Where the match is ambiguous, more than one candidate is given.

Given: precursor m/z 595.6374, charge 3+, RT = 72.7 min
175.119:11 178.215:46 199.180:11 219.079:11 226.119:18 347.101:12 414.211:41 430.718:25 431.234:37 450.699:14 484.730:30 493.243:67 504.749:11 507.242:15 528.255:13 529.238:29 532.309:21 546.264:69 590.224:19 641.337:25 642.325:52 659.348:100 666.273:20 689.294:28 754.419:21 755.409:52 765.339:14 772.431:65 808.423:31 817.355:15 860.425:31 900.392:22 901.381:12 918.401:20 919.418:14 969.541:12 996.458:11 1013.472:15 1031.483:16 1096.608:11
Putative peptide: DKADC(cam)VQT(-h2o)LLLDQQR (probable, 85%)
PTMs: carbamidomethylation on C5 and dehydration on T8
Calculated monoisotopic mass: 1783.8887 Da
Error: +0.9 ppm
Bond coverage: 9 of 14
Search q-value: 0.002
Residues whose order the peaks leave open: D1-C5
What each peak is:
* 175.119 = y1
* 226.119 = b2-H2O
* 347.101 = int(ADC(cam))
* 414.211 = y3-NH3
* 431.234 = y3
* 450.699 = b8++
* 507.242 = b9++
* 528.255 = y4-H2O
* 529.238 = y4-NH3
* 546.264 = y4
* 590.224 = b5
* 641.337 = y5-H2O
* 642.325 = y5-NH3
* 659.348 = y5
* 689.294 = b6
* 754.419 = y6-H2O
* 755.409 = y6-NH3
* 772.431 = y6
* 817.355 = b7
* 900.392 = b8
* 996.458 = b9-NH3
* 1013.472 = b9
* 1096.608 = y9

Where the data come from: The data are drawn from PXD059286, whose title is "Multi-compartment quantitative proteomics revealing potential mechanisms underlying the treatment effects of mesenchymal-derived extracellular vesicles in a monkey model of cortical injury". Taxonomy: Macaca mulatta. Digested with trypsin. Note that the data were acquired on Orbitrap Fusion Lumos with HCD fragmentation.